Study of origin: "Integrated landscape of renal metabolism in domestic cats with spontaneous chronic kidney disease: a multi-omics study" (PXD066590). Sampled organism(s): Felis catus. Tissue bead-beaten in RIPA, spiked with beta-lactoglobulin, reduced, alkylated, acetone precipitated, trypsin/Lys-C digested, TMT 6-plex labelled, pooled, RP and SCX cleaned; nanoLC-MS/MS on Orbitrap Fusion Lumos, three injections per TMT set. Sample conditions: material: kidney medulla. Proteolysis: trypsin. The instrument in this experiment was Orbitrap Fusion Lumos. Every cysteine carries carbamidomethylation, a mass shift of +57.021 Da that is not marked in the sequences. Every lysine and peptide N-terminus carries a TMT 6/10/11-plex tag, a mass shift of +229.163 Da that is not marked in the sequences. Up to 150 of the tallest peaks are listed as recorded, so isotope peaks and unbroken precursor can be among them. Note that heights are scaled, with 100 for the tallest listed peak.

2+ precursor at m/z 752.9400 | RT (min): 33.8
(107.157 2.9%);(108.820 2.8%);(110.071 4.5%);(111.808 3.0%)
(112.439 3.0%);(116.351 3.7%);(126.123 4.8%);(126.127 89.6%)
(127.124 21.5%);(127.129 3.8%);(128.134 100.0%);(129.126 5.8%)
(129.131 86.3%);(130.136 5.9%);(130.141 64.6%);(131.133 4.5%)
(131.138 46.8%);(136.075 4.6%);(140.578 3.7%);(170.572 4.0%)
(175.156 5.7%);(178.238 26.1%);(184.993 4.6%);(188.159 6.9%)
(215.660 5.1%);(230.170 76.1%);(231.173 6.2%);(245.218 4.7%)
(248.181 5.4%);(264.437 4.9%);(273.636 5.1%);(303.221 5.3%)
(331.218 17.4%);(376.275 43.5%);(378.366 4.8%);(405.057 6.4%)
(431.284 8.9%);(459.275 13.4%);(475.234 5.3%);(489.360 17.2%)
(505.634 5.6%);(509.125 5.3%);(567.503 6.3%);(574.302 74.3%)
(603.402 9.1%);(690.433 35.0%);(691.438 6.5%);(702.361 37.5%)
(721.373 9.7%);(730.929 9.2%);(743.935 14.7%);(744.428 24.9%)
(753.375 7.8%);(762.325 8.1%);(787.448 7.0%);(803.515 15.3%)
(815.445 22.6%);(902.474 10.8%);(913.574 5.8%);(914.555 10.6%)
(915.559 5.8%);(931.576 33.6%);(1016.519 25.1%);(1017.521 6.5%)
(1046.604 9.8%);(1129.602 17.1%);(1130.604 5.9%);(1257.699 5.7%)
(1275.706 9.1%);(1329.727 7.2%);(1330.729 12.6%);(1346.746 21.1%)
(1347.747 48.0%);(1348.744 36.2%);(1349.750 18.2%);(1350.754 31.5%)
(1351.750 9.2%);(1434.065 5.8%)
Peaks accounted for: 126.123 reporter ion, 126.127 reporter ion, 127.124 reporter ion, 127.129 reporter ion, 128.134 reporter ion, 129.126 reporter ion, 129.131 reporter ion, 130.136 reporter ion, 130.141 reporter ion, 131.133 reporter ion, 131.138 reporter ion, 230.170 whole tag, 231.173 whole tag M+1, 303.221 a1, 331.218 b1, 376.275 y1, 431.284 a2, 459.275 b2, 489.360 y2, 574.302 b3, 603.402 y3, 690.433 y4, 691.438 y4 M+1, 702.361 b4, 743.935 p-H2O 2+, 744.428 p-NH3 2+, 787.448 a5, 803.515 y5, 815.445 b5, 902.474 b6, 913.574 y6-H2O, 914.555 y6-NH3, 915.559 y6-NH3 M+1, 931.576 y6, 1016.519 b7, 1017.521 b7 M+1, 1046.604 y7, 1129.602 b8, 1130.604 b8 M+1
Proposed peptides:
1) TQDQISNIK, 0.99
Mods: only the fixed ones
Theoretical neutral mass: 1503.8663 Da
Backbone bonds with an ion: 8 of 8
Stretches of unproven order: none